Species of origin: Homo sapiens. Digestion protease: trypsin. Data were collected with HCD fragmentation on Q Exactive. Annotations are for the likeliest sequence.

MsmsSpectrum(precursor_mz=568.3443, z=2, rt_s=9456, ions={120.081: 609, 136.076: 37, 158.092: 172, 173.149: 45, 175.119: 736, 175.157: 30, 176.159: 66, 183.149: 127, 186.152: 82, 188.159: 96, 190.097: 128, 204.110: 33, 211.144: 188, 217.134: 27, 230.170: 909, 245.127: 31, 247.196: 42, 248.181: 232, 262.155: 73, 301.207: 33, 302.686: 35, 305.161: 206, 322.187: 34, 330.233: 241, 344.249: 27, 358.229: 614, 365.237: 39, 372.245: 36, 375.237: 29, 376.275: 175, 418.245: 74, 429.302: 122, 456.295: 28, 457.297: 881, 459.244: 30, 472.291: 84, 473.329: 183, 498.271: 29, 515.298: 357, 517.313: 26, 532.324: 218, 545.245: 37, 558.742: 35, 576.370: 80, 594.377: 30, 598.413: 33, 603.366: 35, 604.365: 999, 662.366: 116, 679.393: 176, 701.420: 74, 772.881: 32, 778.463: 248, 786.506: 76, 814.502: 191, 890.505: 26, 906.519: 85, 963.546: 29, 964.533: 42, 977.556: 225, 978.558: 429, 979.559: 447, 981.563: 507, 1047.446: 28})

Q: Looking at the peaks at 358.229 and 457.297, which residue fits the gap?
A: A difference of 99.068 is observed; it matches valine (V), residue mass 99.068.

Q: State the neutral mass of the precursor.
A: Neutral mass: 1134.674 Da; formula: (m/z − 1.00728) × 2.

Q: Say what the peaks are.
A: 175.119 is y1 +R; 322.187 is y2 +F; 532.324 is y4 +PL; 679.393 is y5 +F; 778.463 is y6 +V; 358.229 is b1 +[TMT6plex]-Q; 457.297 is b2 +V; 604.365 is b3 +F; 701.420 is b4 +P; 814.502 is b5 +L; 158.092 is y1-NH3; 305.161 is y2-NH3; 418.245 is y3-NH3; 515.298 is y4-NH3; 662.366 is y5-NH3; 330.233 is a1; 429.302 is a2; 576.370 is a3; 786.506 is a5; 183.149 is internal PL-CO; 211.144 is internal PL; 217.134 is internal FP-CO; 245.127 is internal FP; 120.081 is immonium F; 230.170 is whole tag

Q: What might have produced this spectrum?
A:
1. [TMT6plex]-QVFPLFR (confidence 0.99)

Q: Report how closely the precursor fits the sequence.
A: The deviation from the calculated m/z of 568.3449 is -1.1 ppm.

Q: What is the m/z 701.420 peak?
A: m/z 701.420, ion b4, the first 4 residues (QVFP), charge 1+.

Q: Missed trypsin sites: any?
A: No site was missed.

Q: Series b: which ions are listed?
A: b1, b2, b3, b4 and b5.